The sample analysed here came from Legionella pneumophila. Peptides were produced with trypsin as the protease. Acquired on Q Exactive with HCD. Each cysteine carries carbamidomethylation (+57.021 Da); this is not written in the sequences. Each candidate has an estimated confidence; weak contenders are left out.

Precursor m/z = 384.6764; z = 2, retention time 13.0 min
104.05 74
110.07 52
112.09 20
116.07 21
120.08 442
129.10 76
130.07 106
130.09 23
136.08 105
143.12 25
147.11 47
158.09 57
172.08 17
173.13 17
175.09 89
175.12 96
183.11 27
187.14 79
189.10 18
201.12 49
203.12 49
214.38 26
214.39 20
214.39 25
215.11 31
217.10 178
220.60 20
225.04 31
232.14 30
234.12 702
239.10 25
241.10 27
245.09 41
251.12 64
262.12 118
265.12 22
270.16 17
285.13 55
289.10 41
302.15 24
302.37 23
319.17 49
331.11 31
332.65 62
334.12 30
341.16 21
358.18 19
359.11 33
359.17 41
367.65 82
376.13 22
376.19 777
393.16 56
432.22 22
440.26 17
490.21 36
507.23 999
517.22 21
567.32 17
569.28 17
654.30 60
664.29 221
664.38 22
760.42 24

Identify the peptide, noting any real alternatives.
* NFMGSGR [confident]

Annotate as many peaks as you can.
507.23 [y5] | 376.19 [y4] | 234.12 [a2] | 120.08 [imm. F] | 262.12 [b2] | 175.12 [y1] | 104.05 [imm. M] | 654.30 [y6] | 158.09 [y1-NH3] | 393.16 [b3] | 319.17 [y3] | 359.17 [y4-NH3] | 245.09 [b2-NH3] | 490.21 [y5-NH3] | 215.11 [y2-NH3] | 232.14 [y2] | 302.15 [y3-NH3] | 376.13 [b3-NH3] | 112.09 [imm. R-NH3] | 358.18 [y4-H2O]

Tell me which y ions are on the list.
y1, y2, y3, y4, y5 and y6.